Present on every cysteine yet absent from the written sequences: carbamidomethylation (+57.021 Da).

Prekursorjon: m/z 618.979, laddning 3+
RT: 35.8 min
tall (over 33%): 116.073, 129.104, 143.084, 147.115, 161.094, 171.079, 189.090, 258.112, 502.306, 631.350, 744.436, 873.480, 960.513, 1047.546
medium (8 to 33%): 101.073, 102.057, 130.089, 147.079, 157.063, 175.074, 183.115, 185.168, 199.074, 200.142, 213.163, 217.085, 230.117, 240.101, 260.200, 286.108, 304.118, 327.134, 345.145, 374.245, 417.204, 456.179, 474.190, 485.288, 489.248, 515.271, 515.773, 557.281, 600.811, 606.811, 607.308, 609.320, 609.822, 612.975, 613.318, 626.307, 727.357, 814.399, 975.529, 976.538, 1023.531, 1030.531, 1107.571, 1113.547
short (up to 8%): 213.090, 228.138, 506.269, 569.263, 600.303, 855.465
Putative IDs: {"QVADTQVGDTITHAENR": 0.90}
Elemental formula: C75H123N25O30
Share of listed intensity explained: 10%
Backbone bonds with an ion: 6 of 16
Organism: Brochothrix thermosphacta
Order taken from the database: Q1-V2, A3-Q6, G8-I11, A14-R17
Assignments: 200.142: a2+, 557.281: y10++, 727.357: y6+, 612.975: p-H2O+++, 1113.547: y10+, 626.307: y5+, 102.057: immonium E, 607.308: y11++ isotope, 814.399: y15++, 606.811: y11++, 101.073: a1+, 489.248: y4+, 228.138: b2+

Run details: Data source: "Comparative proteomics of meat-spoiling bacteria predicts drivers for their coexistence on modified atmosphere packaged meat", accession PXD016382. Sample details: material: bacterial cells; medium: meat simulation medium; time: exponential growth phase. Cleaved with trypsin. These are HCD spectra acquired on Q Exactive HF-X.